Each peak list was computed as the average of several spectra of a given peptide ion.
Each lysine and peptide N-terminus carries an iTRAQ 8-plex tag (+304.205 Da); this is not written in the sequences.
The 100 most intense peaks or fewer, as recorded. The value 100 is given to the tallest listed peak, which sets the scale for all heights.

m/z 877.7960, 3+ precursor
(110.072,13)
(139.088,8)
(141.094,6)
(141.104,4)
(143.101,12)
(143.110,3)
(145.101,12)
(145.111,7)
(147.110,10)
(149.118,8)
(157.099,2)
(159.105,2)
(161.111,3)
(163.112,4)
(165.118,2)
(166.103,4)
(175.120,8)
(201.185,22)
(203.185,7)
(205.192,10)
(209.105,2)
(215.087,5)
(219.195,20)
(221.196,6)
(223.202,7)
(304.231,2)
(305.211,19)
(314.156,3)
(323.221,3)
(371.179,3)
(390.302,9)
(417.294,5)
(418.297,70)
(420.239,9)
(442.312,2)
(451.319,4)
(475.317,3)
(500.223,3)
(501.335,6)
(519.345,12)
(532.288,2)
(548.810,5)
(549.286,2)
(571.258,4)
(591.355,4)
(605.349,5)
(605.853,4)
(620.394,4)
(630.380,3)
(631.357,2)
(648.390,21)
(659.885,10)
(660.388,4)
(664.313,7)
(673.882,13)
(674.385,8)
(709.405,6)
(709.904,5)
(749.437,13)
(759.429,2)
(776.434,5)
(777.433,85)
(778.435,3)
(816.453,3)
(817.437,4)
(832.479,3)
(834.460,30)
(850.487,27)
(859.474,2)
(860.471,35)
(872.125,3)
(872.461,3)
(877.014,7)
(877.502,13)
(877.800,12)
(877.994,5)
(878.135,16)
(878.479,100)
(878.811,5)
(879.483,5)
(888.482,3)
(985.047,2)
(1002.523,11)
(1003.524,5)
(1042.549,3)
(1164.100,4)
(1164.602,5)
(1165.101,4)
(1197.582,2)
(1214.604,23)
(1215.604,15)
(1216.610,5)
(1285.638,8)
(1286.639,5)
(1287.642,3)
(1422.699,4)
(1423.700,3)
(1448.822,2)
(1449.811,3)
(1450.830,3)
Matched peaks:
* 175.120 = y1 +R
* 532.288 = y4 +QQT
* 631.357 = y5 +V
* 817.437 = y6 +W
* 888.482 = y7 +A
* 1002.523 = y8 +N
* 1214.604 = y10 +PD
* 1285.638 = y11 +A
* 1422.699 = y12 +H
* 420.239 = b1 +D
* 549.286 = b2 +E
* 664.313 = b3 +D
* 548.810 = b4²⁺ +K
* 605.349 = b5²⁺ +L
* 673.882 = b6²⁺ +H
* 709.405 = b7²⁺ +A
* 1197.582 = y10-NH3
* 872.125 = p-NH3³⁺
* 877.800 = p³⁺
* 110.072 = immonium H
* 305.211 = whole tag
* 605.853 = b5²⁺+i
* 674.385 = b6²⁺+i
* 709.904 = b7²⁺+i
* 872.461 = p-NH3³⁺+i
* 878.135 = p³⁺+i
* 1003.524 = y8+i
* 1215.604 = y10+i
* 1216.610 = y10+2i
* 1286.639 = y11+i
* 1287.642 = y11+2i
* 1423.700 = y12+i
Rank 1: DEDKLHAPDNAWVQQTR (0.99)
Molecular formula: C100[13C]14H179N33[15N]2O36
Matched intensity: 25%
Source protein: Glucans biosynthesis protein G (mdoG, P33136)
Protein positions: 390-406
Protein's organism: Escherichia coli
Order not fixed by the main ion series: P8-D9, Q14-T16

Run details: Origin (species): Escherichia coli. For these spectra the fragmentation method was HCD.